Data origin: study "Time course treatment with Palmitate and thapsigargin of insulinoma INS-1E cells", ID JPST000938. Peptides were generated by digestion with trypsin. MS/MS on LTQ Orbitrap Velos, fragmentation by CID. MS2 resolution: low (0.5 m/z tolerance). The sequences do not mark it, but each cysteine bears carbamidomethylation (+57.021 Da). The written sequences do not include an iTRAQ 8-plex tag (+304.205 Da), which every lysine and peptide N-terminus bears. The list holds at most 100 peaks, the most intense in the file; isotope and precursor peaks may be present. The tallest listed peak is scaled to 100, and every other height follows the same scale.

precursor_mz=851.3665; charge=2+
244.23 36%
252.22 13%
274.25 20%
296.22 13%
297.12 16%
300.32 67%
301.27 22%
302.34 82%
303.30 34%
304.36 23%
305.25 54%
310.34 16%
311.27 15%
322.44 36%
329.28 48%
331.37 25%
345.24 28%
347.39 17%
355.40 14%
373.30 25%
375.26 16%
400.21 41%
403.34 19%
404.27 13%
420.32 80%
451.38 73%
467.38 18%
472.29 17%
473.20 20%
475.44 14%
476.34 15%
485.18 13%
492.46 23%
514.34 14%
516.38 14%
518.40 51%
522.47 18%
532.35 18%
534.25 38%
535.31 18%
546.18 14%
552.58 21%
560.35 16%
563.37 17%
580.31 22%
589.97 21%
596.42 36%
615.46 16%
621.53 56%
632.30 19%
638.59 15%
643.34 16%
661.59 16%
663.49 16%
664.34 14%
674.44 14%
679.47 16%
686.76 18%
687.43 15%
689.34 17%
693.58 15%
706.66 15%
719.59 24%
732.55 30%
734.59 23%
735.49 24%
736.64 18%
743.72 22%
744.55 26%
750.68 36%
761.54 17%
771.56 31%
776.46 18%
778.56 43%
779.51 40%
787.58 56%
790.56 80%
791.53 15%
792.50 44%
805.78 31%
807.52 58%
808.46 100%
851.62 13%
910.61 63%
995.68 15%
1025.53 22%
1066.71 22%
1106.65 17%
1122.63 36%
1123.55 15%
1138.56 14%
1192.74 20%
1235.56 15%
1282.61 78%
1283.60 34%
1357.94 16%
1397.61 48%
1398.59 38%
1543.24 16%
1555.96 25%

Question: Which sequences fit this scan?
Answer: DCPDNAEEYER
Assignment confidence: firm, 99%
Other candidates: -

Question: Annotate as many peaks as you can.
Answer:
- b1, 420.32
- y10, 1282.61
- y7, 910.61
- b4, 792.50
- y4, 596.42
- y9, 1122.63
- y10 13C, 1283.60
- b2, 580.31
- y8, 1025.53
- y3, 467.38
- b7, 1106.65
- y9 13C, 1123.55
- b8, 1235.56

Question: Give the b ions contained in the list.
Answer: b1, b2, b4, b7 and b8.